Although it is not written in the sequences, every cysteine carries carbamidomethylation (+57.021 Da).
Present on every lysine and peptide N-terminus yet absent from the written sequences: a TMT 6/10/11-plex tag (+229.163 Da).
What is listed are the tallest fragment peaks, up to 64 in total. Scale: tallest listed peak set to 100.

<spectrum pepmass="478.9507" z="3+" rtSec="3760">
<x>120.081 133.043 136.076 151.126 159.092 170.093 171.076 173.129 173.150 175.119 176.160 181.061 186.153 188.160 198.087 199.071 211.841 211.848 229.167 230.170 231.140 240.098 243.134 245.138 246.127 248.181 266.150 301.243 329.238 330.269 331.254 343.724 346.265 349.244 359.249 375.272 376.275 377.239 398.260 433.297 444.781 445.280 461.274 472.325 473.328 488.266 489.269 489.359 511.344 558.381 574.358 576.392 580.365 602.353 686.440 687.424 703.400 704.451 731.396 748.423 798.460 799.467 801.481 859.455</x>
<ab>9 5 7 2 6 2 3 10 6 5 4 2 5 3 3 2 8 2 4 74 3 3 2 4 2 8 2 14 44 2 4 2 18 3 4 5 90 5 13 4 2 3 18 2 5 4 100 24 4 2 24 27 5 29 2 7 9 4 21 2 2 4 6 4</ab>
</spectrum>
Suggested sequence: VCLEQSLK 0.99
Formula: C57[13C]8H113N13[15N]2O18S; Error: -1.1 ppm; Matched intensity: 72%; Bonds covered: 7 of 7; Residues whose order the peaks leave open: none
What each peak is: 489.269 [b2] | 376.275 [y1] | 230.170 [cleaved tag] | 329.238 [b1] | 602.353 [b3] | 576.392 [y3] | 489.359 [y2] | 574.358 [a3] | 731.396 [b4] | 461.274 [a2] | 301.243 [a1] | 703.400 [a4] | 687.424 [y4-NH3] | 133.043 [C(cam) immonium] | 704.451 [y4] | 859.455 [b5] | 359.249 [y1-NH3] | 243.134 [internal LE] | 343.724 [y4-H2O++] | 558.381 [y3-H2O] | 686.440 [y4-H2O]

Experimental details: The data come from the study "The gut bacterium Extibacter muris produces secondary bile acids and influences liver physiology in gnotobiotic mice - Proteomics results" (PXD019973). Taxonomy: Mus musculus. Proteins were subjected to digestion with trypsin. The instrument used was Q Exactive HF.